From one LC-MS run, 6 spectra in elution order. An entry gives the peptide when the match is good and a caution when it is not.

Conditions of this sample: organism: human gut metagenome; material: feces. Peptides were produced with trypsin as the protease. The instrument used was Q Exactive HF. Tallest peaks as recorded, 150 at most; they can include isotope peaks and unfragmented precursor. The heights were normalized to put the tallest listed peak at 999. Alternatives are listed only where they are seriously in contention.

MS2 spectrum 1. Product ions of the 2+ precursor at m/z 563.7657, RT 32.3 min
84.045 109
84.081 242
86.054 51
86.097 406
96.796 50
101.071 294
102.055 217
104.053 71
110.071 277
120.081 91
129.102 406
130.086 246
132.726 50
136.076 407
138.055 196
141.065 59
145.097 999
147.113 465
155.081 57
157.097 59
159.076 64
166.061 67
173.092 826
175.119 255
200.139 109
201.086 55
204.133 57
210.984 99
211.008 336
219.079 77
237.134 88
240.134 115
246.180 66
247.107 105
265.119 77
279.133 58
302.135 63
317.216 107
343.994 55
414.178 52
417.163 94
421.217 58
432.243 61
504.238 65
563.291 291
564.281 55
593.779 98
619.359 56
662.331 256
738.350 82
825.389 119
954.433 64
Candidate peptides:
1. TAEFWDMVK | fairly confident
PTMs: none | Chemical formula: C52H75N11O15S | Order not shown by the fragments: T1-A2, F4-M7
Fragment assignments:
y1	147.113
y2	246.180
y6	825.389
y7	954.433
b2	173.092
b3	302.135
y1-H2O	129.102
y1-NH3	130.086
y8-H2O^2+	504.238
b2-H2O	155.081
a2	145.097
imm(E-H2O)	84.045
imm(K-NH3)	84.081
imm(E)	102.055
imm(M)	104.053
imm(F)	120.081

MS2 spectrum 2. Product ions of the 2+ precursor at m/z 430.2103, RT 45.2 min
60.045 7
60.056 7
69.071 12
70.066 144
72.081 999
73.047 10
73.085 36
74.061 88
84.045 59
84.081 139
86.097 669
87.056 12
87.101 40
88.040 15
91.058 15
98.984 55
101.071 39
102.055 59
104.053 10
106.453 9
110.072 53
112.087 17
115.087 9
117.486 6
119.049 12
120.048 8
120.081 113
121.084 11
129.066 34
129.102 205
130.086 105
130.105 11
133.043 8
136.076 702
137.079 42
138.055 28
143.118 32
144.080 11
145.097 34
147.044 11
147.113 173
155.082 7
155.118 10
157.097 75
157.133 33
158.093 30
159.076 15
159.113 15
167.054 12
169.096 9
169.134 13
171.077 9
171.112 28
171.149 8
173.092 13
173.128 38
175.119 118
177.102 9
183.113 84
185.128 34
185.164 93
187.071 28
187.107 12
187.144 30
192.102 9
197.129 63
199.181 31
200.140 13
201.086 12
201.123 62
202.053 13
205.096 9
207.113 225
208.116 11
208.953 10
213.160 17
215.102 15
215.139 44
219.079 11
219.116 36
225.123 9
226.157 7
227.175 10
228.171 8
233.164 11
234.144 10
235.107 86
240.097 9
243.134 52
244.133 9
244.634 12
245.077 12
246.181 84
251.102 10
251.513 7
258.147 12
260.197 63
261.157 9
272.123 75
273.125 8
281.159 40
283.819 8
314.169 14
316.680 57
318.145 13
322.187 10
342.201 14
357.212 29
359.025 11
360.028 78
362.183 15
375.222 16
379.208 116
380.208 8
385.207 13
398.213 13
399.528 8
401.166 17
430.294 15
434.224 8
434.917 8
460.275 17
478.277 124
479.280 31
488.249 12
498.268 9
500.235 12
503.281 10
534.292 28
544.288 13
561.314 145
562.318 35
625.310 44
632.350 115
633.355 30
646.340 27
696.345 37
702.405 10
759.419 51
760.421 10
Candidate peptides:
1. YAM(ox)VGFR | fairly confident
PTMs: oxidation on M3 | Chemical formula: C39H58N10O10S | Order not shown by the fragments: none
Fragment assignments:
y1	175.119
y2	322.187
y3	379.208
y4	478.277
y5	625.310
y6	696.345
b2	235.107
y1-NH3	158.093
y3-NH3	362.183
y5-CH4SO	561.314
y6-CH4SO	632.350
b3-CH4SO	318.145
a2	207.113
p-CH4SO^2+	398.213
imm(V)	72.081
imm(M)	104.053
imm(R-NH3)	112.087
imm(F)	120.081
imm(Y)	136.076
imm(V) isotope	73.085
imm(F) isotope	121.084
imm(Y) isotope	137.079
a2 isotope	208.116
y3 isotope	380.208
y4 isotope	479.280
y5-CH4SO isotope	562.318
y6-CH4SO isotope	633.355

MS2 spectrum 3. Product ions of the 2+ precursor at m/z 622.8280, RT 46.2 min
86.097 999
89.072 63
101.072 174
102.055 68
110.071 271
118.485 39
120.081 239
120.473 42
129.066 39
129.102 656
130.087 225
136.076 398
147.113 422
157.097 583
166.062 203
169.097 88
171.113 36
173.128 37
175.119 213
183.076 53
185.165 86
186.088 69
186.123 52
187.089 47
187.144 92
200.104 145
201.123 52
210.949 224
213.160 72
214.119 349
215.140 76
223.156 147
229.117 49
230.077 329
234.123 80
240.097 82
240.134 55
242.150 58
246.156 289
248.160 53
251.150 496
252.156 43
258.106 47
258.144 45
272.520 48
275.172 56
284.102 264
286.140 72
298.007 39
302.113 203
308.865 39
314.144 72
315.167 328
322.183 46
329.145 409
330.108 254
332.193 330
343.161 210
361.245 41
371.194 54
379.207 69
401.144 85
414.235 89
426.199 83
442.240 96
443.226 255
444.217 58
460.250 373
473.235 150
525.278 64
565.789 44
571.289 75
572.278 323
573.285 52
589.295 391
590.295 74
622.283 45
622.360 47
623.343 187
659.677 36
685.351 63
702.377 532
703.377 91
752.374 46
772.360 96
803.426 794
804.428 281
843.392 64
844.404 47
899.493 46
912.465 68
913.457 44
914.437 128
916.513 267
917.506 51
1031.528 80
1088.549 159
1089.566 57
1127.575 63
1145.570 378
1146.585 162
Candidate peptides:
1. VNDIELGTQQK | fairly confident
PTMs: none | Chemical formula: C52H89N15O20 | Order not shown by the fragments: E5-Q9
Fragment assignments:
y1	147.113
y2	275.172
y7	803.426
y8	916.513
y9	1031.528
y10	1145.570
b2	214.119
b3	329.145
b4	442.240
y1-H2O	129.102
y1-NH3	130.087
y2-NH3	258.144
y8-NH3	899.493
y10-H2O	1127.575
a2	186.123
a4	414.235
int. NDI	343.161
imm(L/I)	86.097
imm(Q)	101.072
imm(E)	102.055
y7 isotope	804.428
y8 isotope	917.506
y10 isotope	1146.585

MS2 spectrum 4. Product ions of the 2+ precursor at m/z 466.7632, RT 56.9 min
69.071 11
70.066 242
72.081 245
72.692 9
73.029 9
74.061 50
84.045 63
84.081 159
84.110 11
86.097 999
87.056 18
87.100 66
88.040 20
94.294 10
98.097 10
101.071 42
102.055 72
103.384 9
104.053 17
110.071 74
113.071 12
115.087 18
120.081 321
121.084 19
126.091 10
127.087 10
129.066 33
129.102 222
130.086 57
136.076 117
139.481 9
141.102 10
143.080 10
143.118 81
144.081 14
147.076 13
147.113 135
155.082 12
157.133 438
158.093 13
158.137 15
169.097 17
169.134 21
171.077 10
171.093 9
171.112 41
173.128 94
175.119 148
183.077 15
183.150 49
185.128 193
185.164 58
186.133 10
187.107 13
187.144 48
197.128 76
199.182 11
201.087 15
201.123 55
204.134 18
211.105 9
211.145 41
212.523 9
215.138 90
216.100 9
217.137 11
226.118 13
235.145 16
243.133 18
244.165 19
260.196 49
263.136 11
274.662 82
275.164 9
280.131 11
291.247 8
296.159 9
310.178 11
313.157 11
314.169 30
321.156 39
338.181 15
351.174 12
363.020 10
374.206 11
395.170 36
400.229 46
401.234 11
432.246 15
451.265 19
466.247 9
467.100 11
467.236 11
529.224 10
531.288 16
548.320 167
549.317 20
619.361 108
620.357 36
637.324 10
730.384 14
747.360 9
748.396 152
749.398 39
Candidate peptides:
1. ALEAPLYR | fairly confident
PTMs: none | Chemical formula: C43H69N11O12 | Order not shown by the fragments: A1-L2
Fragment assignments:
y1	175.119
y2	338.181
y3	451.265
y4	548.320
y4^2+	274.662
y5	619.361
y5^2+	310.178
y6	748.396
b2	185.128
b3	314.169
y1-NH3	158.093
y2-NH3	321.156
y4-NH3	531.288
y6-H2O	730.384
b3-H2O	296.159
a2	157.133
int. AP-CO	141.102
int. AP	169.097
int. EA-H2O	183.077
int. PL-CO	183.150
int. EA	201.087
int. PL	211.145
int. LE-CO	215.138
int. LE	243.133
int. PLY	374.206
imm(P)	70.066
imm(E-H2O)	84.045
imm(L/I)	86.097
imm(E)	102.055
imm(Y)	136.076
imm(L/I) isotope	87.100
a2 isotope	158.137
b2 isotope	186.133
y4^2+ isotope	275.164
y4 isotope	549.317
y5 isotope	620.357
y6 isotope	749.398

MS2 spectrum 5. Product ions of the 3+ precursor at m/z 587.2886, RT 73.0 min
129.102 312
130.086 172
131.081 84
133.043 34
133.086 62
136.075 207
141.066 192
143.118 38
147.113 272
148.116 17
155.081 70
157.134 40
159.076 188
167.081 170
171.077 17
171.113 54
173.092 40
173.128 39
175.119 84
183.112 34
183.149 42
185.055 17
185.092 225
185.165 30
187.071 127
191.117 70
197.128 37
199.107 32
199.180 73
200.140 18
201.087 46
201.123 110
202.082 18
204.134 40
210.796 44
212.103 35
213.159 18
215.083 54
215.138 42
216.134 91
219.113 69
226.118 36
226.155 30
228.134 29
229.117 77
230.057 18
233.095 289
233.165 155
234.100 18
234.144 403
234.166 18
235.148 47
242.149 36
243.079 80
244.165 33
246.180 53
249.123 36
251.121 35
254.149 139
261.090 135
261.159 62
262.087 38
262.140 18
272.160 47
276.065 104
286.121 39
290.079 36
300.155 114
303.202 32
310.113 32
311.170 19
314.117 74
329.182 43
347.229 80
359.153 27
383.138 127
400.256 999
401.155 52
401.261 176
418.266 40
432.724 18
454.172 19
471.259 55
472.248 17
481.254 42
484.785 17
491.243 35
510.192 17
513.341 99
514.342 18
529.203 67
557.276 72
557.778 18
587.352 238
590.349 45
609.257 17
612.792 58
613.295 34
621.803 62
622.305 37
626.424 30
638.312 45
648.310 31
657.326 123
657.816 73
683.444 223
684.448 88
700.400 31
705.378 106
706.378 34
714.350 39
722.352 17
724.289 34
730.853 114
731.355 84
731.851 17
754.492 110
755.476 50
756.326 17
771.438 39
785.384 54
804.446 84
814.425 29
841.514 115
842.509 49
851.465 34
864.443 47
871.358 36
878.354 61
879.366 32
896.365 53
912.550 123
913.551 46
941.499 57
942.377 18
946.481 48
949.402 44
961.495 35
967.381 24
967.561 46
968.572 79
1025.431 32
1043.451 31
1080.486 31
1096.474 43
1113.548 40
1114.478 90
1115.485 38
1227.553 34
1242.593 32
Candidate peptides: unassigned

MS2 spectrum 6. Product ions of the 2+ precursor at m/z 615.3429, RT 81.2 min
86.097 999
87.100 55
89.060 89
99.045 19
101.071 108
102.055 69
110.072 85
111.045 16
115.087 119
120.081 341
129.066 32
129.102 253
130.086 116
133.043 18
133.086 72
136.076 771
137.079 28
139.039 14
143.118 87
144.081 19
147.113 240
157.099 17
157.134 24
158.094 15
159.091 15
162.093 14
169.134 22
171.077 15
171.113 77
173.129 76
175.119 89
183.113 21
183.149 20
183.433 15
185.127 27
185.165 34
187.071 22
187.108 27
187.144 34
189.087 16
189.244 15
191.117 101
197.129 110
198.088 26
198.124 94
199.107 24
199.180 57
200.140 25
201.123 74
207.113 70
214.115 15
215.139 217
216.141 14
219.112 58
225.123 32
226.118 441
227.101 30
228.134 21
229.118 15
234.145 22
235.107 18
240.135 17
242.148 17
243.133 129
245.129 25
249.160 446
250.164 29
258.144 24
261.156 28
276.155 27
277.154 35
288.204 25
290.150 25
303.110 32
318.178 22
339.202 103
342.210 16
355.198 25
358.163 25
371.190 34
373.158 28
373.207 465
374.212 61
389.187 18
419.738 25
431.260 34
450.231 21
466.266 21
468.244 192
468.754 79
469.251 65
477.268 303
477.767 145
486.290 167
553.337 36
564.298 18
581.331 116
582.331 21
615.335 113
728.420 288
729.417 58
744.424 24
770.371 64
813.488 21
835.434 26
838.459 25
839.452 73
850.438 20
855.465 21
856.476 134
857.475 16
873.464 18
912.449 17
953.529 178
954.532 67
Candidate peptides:
1. LYPQLELPEK | fairly confident
PTMs: none | Chemical formula: C58H92N12O17 | Order not shown by the fragments: L1-Y2, L5-E6
Fragment assignments:
y1	147.113
y2	276.155
y3	373.207
y4	486.290
y6	728.420
y7	856.476
y8	953.529
y8^2+	477.268
b2	277.154
y1-H2O	129.102
y1-NH3	130.086
y2-H2O	258.144
y3-H2O	355.198
y7-H2O	838.459
y7-H2O^2+	419.738
y8-NH3^2+	468.754
a2	249.160
p^2+	615.335
int. PQ-CO	198.124
int. PE-CO	199.107
int. LE-CO	215.139
int. LE-H2O	225.123
int. PQ	226.118
int. PE	227.101
int. QL	242.148
int. LE	243.133
int. PQL	339.202
int. QLE	371.190
int. YPQ	389.187
int. PQLE	468.244
int. PQLEL	581.331
imm(L/I)	86.097
imm(Q)	101.071
imm(E)	102.055
imm(Y)	136.076
imm(L/I) isotope	87.100
imm(Y) isotope	137.079
int. LE-CO isotope	216.141
a2 isotope	250.164
y3 isotope	374.212
y8-NH3^2+ isotope	469.251
y8^2+ isotope	477.767
int. PQLEL isotope	582.331
y6 isotope	729.417
y7 isotope	857.475
y8 isotope	954.532